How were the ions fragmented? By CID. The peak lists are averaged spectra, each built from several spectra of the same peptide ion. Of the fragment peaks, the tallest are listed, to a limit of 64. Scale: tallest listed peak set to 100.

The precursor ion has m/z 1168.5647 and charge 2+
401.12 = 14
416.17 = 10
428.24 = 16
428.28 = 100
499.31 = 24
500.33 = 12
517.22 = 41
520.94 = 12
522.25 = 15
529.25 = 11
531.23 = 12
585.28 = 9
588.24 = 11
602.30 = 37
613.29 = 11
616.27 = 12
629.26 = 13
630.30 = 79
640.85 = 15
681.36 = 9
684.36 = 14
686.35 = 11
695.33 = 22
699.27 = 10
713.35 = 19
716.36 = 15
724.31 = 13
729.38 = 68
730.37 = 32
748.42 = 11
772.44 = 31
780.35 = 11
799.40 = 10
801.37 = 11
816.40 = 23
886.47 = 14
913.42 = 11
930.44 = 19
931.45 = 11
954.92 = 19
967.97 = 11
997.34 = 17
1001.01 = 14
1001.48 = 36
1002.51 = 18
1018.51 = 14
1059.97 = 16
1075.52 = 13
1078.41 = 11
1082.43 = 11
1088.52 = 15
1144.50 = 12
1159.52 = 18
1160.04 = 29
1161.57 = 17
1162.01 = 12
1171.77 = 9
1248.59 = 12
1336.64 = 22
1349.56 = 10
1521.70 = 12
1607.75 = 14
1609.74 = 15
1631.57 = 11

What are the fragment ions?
[(428.28, "y4"), (499.31, "y5"), (772.44, "y7"), (886.47, "y8"), (1607.75, "y15"), (517.22, "b5"), (630.30, "b6"), (729.38, "b7"), (816.40, "b8"), (930.44, "b9"), (1001.48, "b10"), (1088.52, "b11"), (1248.59, "b12"), (1349.56, "b13"), (616.27, "y11-NH3(2+)"), (695.33, "y13-NH3(2+)"), (613.29, "b6-NH3"), (799.40, "b8-NH3"), (913.42, "b9-NH3"), (602.30, "a6"), (1159.52, "p-H2O(2+)"), (1160.04, "p-NH3(2+)"), (416.17, "internal SDVN"), (730.37, "b7 13C"), (931.45, "b9 13C")]

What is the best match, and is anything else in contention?
TSDVNIVSNASC(+57.02)TTNC(+57.02)LAPLAK (confidence 99%)

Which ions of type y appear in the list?
y4, y5, y7, y8 and y15.

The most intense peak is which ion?
Ion: y4. m/z: 428.28. Corresponds to the last 4 residues (PLAK), charge 1+.